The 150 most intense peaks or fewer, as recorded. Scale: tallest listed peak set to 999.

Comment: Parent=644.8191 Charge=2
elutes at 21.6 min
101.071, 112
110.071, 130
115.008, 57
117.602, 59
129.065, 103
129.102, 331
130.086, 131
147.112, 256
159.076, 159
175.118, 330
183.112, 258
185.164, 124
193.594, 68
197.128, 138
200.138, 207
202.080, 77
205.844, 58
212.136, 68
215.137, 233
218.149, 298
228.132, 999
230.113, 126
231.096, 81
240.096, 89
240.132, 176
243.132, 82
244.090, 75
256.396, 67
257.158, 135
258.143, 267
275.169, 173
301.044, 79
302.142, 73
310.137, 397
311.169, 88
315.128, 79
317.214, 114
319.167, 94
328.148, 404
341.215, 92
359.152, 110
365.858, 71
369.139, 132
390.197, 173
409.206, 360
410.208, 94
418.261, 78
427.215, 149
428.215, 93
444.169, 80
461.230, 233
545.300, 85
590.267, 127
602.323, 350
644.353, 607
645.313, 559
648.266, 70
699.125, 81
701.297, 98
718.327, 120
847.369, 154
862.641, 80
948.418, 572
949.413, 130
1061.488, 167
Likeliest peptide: AGVITEQEADQK
Posterior probability: 99%
Runners-up: n/a
Modified residues: none
Elemental formula: C53H89N15O22
Precursor error: -5.4 ppm
Intensity explained: 40%
Bonds covered: 10 of 11
Protein's organism: Nitrospira moscoviensis
Order taken from the database: A1-G2
Fragment assignments: 101.07 = a(2), 129.07 = b(2), 129.10 = y(1)-H2O, 130.09 = y(1)-NH3, 147.11 = y(1), 200.14 = a(3), 228.13 = b(3), 257.16 = y(2)-H2O, 258.14 = y(2)-NH3, 275.17 = y(2), 315.13 = ADQ internal, 341.22 = b(4), 359.15 = TEQ internal, 390.20 = y(3), 444.17 = QEAD internal, 461.23 = y(4), 590.27 = y(5), 701.30 = y(6)-NH3, 718.33 = y(6), 847.37 = y(7), 948.42 = y(8), 949.41 = y(8) M+1

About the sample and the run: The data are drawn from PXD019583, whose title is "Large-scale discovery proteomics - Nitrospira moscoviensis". Source species: Nitrospira moscoviensis. Recorded for this sample: run type: fraction series; strain: M-1; genome: NZ_CP011801.1; material: cells; medium: NOB mineral salts medium with nitrite; setting: membrane bioreactor, steady state; extract: soluble protein fraction, high pH reversed-phase fractionated; fraction: high pH fraction 1. Cleavage enzyme: trypsin. The peptides were measured on Q Exactive.